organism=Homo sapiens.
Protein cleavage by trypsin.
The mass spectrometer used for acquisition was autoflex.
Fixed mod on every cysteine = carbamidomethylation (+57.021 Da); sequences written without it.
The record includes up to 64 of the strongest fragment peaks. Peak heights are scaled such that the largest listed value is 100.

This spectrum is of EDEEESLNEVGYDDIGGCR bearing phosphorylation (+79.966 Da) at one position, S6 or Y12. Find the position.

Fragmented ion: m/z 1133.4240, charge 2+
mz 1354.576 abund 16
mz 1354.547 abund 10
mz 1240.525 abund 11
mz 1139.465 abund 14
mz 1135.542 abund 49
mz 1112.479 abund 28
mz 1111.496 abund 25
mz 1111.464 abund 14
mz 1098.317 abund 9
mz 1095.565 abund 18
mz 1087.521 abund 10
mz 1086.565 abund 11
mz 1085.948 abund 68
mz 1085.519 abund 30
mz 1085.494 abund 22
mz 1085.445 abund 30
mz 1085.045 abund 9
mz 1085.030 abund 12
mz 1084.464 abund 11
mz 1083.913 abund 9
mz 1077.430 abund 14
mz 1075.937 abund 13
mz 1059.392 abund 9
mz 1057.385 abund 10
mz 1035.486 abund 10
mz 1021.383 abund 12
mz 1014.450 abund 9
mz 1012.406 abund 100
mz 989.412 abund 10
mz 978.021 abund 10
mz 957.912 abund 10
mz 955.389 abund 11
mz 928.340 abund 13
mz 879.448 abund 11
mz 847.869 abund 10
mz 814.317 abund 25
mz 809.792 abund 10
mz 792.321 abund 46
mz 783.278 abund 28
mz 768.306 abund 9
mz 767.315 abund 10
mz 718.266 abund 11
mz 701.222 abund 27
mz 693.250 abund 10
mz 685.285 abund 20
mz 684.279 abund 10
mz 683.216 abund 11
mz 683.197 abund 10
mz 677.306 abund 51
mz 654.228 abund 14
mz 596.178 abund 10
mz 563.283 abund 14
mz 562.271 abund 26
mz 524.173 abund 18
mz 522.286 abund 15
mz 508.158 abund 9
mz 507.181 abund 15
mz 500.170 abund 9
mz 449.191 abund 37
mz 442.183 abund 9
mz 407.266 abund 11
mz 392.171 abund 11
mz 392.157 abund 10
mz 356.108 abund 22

Assigned site S6: EDEEES[Phospho]LNEVGYDDIGGCR. Looking at y9 at 1012.406, y10 at 1111.496 and y12 at 1354.576, the match is with S6, not with Y12.

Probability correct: 0.99
Labelled peaks: 392.17 y3; 449.19 y4; 562.27 y5; 677.31 y6; 792.32 y7; 955.39 y8; 1012.41 y9; 1111.50 y10; 1240.53 y11; 1354.58 y12; 356.11 b3-H2O; 701.22 b6-H3PO4; 814.32 b7-H3PO4; 928.34 b8-H3PO4; 1057.39 b9-H3PO4; 524.17 internal ES[Phospho]LN